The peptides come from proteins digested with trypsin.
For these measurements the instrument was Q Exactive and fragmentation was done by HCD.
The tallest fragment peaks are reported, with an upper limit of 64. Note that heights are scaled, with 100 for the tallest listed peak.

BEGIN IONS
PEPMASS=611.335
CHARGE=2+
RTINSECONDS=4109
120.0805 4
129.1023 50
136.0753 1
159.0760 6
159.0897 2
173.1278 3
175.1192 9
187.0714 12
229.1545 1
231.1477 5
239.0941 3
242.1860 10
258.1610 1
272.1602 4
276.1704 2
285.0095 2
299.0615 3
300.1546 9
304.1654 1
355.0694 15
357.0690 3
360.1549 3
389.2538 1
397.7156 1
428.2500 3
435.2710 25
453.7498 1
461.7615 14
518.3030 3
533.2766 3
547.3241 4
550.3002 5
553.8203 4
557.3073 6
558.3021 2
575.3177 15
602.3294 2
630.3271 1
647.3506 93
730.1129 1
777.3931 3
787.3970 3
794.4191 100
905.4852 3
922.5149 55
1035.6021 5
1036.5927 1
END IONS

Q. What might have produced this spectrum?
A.
  DAIKFPDFIR, probability 0.99

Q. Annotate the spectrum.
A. 175.1192 y(1) | 435.2710 y(3) | 550.3002 y(4) | 647.3506 y(5) | 794.4191 y(6) | 397.7156 y(6)^2 | 922.5149 y(7) | 461.7615 y(7)^2 | 1035.6021 y(8) | 518.3030 y(8)^2 | 553.8203 y(9)^2 | 187.0714 b(2) | 300.1546 b(3) | 428.2500 b(4) | 575.3177 b(5) | 787.3970 b(7) | 533.2766 y(4)-NH3 | 630.3271 y(5)-NH3 | 777.3931 y(6)-NH3 | 905.4852 y(7)-NH3 | 557.3073 b(5)-H2O | 159.0760 a(2) | 272.1602 a(3) | 547.3241 a(5) | 602.3294 prec-H2O^2 | 242.1860 internal IK | 276.1704 internal KF | 360.1549 internal FPD | 389.2538 internal IKF | 120.0805 F immonium